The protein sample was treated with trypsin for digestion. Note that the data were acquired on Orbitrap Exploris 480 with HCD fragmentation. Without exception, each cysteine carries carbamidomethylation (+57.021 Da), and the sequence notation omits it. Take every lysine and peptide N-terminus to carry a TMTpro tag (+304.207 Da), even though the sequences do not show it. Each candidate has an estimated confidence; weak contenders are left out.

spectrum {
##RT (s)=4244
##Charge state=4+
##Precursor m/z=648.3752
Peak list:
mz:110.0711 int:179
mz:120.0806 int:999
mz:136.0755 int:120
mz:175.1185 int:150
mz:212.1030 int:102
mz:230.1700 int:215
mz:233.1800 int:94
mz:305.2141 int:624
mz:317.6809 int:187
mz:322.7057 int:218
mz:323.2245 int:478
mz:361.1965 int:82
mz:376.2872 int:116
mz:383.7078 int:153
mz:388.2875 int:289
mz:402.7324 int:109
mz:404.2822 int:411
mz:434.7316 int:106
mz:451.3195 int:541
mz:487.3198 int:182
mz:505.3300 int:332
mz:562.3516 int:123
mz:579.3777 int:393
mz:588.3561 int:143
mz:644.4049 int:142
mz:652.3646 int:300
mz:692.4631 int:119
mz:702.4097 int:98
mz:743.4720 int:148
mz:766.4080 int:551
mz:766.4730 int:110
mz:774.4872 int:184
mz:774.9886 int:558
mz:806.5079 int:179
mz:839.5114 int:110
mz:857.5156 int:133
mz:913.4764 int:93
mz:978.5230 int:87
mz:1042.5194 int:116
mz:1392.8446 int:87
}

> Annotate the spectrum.
y1 at 451.32, y2 at 579.38, y3 at 692.46, y4 at 806.51, y8²⁺ at 774.99, y9²⁺ at 839.51, b1 at 404.28, b2 at 505.33, b3 at 652.36, b4 at 766.41, b5 at 913.48, b6 at 1042.52, y2-NH3 at 562.35, y8-NH3²⁺ at 766.47, b2-H2O at 487.32, b4-CH4SO at 702.41, b6-CH4SO at 978.52, a1 at 376.29, internal PN at 212.10, internal PNK at 644.40, internal PNKV at 743.47, internal PNKVN at 857.52, imm(F) at 120.08, intact tag at 305.21

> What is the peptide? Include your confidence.
- VTM[+15.9949]NFEPNKVNIQK - 99%

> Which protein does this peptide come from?
Integrin alpha-1 (ITGA1, P56199), residues 672 to 685.

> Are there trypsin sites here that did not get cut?
1 in total, after K9.